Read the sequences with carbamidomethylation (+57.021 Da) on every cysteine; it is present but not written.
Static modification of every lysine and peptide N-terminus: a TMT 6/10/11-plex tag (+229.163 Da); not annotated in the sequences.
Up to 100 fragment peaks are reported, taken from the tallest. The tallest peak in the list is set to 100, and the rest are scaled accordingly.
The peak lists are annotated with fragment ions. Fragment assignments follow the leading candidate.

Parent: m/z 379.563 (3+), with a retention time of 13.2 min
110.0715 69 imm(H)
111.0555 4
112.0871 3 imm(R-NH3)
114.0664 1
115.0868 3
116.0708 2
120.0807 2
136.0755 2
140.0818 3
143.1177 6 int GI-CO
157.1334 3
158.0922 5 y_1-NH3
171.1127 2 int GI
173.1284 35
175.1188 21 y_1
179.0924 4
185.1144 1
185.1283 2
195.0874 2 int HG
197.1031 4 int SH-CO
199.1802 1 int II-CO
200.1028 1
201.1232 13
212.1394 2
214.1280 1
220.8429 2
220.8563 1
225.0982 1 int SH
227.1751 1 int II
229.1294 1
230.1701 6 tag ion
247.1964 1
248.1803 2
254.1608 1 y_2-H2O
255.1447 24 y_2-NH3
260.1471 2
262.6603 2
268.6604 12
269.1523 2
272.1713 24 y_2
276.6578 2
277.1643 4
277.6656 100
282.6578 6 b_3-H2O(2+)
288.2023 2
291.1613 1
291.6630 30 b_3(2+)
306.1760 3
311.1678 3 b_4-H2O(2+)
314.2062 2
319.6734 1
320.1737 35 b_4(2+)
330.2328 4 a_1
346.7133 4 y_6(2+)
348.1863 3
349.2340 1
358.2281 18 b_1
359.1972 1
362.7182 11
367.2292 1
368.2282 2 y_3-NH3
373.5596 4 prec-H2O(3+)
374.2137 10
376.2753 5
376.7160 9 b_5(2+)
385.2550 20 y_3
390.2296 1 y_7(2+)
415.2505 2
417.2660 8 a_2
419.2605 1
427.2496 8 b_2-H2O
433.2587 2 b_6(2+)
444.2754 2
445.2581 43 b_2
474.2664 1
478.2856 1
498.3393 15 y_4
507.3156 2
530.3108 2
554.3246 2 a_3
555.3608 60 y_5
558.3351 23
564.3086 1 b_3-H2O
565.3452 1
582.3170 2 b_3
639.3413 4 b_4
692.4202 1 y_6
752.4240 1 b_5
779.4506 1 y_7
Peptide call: QSHGIIPR
Conf.: 99%
Lower-ranked matches: none close
PTMs: only the fixed ones
Molecular formula: C47[13C]4H86N15[15N]O13
Calculated monoisotopic mass: 1135.6665 Da
Cleavages seen: 7 of 7
Measured neutral mass: 1135.667 Da
Order not fixed by the main ion series: none

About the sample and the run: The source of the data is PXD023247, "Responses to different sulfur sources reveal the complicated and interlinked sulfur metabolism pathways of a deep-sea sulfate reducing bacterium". Taxonomy: Oceanidesulfovibrio marinus. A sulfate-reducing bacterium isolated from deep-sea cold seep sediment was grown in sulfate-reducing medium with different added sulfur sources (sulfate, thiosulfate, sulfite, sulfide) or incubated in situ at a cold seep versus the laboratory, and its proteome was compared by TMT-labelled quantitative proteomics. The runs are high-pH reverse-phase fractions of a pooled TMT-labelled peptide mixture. Conditions of this sample: run type: fraction series; strain: CS1; material: cells. Peptides were produced with trypsin as the protease. Instrument = Q Exactive Plus; fragmentation = HCD.